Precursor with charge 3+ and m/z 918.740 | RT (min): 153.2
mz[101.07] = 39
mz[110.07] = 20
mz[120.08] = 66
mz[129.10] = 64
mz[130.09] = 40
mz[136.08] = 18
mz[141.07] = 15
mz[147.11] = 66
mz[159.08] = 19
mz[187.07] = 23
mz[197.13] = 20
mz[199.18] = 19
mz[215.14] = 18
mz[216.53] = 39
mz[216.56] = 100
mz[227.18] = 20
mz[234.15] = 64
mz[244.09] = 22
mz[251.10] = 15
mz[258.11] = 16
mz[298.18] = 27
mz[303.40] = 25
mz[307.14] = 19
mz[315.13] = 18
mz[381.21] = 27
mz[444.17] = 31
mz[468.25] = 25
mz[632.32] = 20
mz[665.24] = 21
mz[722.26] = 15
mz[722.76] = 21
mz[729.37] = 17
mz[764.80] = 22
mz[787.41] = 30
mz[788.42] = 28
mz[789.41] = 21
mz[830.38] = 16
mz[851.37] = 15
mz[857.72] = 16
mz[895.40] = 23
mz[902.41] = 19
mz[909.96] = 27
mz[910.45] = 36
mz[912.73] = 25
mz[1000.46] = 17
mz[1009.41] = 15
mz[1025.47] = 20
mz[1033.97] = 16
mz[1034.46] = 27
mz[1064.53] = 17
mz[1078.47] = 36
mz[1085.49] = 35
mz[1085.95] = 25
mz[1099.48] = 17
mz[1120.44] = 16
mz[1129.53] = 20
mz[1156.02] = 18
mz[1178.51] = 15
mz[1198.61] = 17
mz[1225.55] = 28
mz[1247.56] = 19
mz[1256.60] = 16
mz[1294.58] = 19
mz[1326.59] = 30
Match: ADQELMTYSHDNIIC(cam)GITSVSFSK and a calcium ion in place of two protons (+37.947 Da), position not fixed by the fragments 90%
Protein match: Guanine nucleotide-binding protein G(I)/G(S)/G(T) subunit beta-1 (GNB1, P62873); Residues: 257-280; Protein's organism: Homo sapiens; Neutral mass: 2753.198 Da
Fragment ions: y1 (147.11); y2 (234.15); y3 (381.21); y4 (468.25); y11 (1198.61); y18 2+ (1033.97); y19 2+ (1099.48); y20 2+ (1156.02); b2 (187.07); b3 (315.13); b4 (444.17); b11 2+ (665.24); b12 2+ (722.26); y1-H2O (129.10); y1-NH3 (130.09); y18-NH3 2+ (1025.47); b19-NH3 2+ (1085.95); b21-H2O 2+ (1178.51); a2 (159.08); p-H2O 3+ (912.73); immonium Q (101.07); immonium H (110.07); immonium F (120.08); immonium Y (136.08); b12 2+ 13C (722.76); y18 2+ 13C (1034.46)

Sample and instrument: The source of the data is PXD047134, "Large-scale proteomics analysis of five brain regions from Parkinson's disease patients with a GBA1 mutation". Origin (species): Homo sapiens. Sample conditions: material: brain tissue; clinical group: idiopathic Parkinson's disease. Cleavage enzyme: trypsin. Tandem mass spectra were obtained on Q Exactive HF by means of HCD fragmentation.